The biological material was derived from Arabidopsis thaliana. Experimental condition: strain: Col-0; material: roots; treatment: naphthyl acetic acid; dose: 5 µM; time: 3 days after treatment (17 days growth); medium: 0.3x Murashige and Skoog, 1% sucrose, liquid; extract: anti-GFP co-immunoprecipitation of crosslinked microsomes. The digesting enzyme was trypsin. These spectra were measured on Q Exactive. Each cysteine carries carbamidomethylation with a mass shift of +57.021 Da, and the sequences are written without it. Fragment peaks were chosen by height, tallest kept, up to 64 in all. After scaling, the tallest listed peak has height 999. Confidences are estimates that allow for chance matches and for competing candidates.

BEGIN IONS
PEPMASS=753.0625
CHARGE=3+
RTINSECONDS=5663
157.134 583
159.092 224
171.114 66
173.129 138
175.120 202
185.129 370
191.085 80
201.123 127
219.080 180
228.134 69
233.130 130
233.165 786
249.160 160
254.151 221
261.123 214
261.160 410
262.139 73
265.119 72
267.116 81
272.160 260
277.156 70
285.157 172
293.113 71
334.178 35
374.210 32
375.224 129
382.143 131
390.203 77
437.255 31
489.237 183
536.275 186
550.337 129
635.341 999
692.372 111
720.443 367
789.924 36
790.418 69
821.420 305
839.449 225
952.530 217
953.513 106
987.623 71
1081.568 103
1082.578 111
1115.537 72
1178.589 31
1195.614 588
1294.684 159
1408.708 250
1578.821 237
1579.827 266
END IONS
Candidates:
1) ALSMYLGLNVNEIFRPYEK, very strong, 99%
Modifications: none | Error: +1.9 ppm | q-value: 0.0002 | Protein match: MATH domain-containing protein (At3g20370, A0A384KW99) | Position in protein: 284-302
Assignments:
157.134 → a2
185.129 → b2
254.151 → b3-18
272.160 → b3
285.157 → int GLN
334.178 → int YLG
382.143 → int SMY
390.203 → int EIF
536.275 → y4
692.372 → y5
789.924 → y13^2
821.420 → y6-18
839.449 → y6
952.530 → y7
1081.568 → y8
1082.578 → y8+i
1178.589 → y9-17
1195.614 → y9
1294.684 → y10
1408.708 → y11
1578.821 → y13
1579.827 → y13+i